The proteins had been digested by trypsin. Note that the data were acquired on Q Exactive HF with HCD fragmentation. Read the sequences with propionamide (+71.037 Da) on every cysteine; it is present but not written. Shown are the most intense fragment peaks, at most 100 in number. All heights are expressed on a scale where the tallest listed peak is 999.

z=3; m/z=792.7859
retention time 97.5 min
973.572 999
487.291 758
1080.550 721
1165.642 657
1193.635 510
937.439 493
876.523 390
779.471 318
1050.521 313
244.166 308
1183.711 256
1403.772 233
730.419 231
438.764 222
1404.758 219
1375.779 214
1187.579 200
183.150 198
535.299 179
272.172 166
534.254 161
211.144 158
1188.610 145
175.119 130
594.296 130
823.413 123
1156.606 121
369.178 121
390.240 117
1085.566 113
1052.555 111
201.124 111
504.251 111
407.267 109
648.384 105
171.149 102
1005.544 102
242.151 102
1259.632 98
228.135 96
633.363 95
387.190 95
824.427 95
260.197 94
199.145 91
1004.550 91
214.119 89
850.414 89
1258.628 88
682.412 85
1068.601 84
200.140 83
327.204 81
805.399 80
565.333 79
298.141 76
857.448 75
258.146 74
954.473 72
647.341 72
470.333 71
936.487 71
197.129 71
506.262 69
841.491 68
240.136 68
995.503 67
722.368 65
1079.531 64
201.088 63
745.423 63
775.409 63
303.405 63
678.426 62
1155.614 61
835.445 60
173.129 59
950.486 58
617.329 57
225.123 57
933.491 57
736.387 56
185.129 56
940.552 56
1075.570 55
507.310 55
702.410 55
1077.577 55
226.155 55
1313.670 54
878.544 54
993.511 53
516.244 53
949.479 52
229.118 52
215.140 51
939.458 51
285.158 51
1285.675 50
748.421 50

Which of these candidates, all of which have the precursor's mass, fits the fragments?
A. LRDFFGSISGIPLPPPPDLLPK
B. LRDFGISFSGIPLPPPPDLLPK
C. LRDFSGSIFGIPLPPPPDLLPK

LRDFFGSISGIPLPPPPDLLPK, labeled A. Matched b and y ions stand at 16 for A, 14 for B and 13 for C.

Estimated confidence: 99%
Ions assigned:
  244.166 y2
  470.333 y4
  682.412 y6
  779.471 y7
  390.240 y7(2+)
  876.523 y8
  438.764 y8(2+)
  973.572 y9
  487.291 y9(2+)
  1183.711 y11
  736.387 b6
  823.413 b7
  936.487 b8
  1080.550 b10
  1193.635 b11
  1403.772 b13
  226.155 y2-18
  805.399 b7-18
  1052.555 a10
  1165.642 a11
  1375.779 a13
  240.136 internal-GSI-18
  258.146 internal-GSI
  617.329 internal-PPPPDL
  633.363 internal-PPPDLL